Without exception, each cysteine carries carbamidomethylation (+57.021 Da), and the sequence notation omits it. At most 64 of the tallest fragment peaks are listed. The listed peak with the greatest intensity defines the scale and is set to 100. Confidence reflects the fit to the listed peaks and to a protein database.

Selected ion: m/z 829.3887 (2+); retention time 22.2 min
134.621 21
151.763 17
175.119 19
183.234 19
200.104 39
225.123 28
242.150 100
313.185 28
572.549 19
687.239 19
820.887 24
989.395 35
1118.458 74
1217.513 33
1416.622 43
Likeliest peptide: LQAQVECSHSSQQR
Conf.: strong, 90%
Modified residues: only the fixed ones
Elemental formula: C65H108N24O25S
Theoretical neutral mass: 1656.7638 Da
Share of listed intensity explained: 70%
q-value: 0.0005
Protein's organism: Homo sapiens
Precursor neutral mass: 1656.763 Da
Residues whose order the peaks leave open: L1-Q2, E6-Q13
Fragment ions: 175.119 = y1 +R, 1118.458 = y9, 1217.513 = y10 +V, 1416.622 = y12 +AQ, 242.150 = b2 +LQ, 313.185 = b3 +A, 225.123 = b2-NH3, 200.104 = internal QA

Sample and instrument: The sample is from Homo sapiens. The sample: run type: fraction series; material: kidney cortex biopsy, pooled; fraction: gel slice 05. Digestion: trypsin. Which instrument? Q Exactive HF.